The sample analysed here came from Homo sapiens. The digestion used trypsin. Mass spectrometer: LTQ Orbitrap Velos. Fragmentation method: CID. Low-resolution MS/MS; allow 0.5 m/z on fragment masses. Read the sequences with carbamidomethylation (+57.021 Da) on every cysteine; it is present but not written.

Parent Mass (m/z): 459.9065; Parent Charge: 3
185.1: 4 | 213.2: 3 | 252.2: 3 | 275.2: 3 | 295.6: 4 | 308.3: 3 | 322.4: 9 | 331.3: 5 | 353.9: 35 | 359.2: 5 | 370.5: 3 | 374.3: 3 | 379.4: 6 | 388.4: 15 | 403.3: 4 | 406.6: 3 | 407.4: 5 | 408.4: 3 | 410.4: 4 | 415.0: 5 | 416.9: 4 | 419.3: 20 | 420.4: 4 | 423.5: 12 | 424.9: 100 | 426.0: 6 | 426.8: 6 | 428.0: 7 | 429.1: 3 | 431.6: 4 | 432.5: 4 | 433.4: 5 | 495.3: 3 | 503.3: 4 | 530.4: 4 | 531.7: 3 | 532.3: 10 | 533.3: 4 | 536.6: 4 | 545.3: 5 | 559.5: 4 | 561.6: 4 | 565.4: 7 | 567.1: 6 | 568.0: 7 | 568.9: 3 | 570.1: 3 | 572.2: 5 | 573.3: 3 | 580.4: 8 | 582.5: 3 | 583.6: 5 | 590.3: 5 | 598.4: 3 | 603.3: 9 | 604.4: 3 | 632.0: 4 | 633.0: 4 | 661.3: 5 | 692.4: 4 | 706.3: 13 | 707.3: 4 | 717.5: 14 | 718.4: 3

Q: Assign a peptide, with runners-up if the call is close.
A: HHIDSANALYTK(+8.01) (near certain, 99%)

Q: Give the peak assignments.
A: 419.3 y3 | 532.3 y4 | 603.3 y5 | 717.5 y6 | 275.2 b2 | 503.3 b4 | 590.3 b5 | 661.3 b6 | 388.4 b7++ | 423.5 b8++ | 572.2 b5-H2O | 322.4 b6-H2O++ | 420.4 y3 13C | 533.3 y4 13C | 604.4 y5 13C | 718.4 y6 13C

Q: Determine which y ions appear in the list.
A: y3, y4, y5 and y6.

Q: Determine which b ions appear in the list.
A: b2, b4, b5, b6, b7 and b8.

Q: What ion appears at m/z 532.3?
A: m/z 532.3 is labelled y4, which refers to the last 4 residues (LYTK), charge 1+.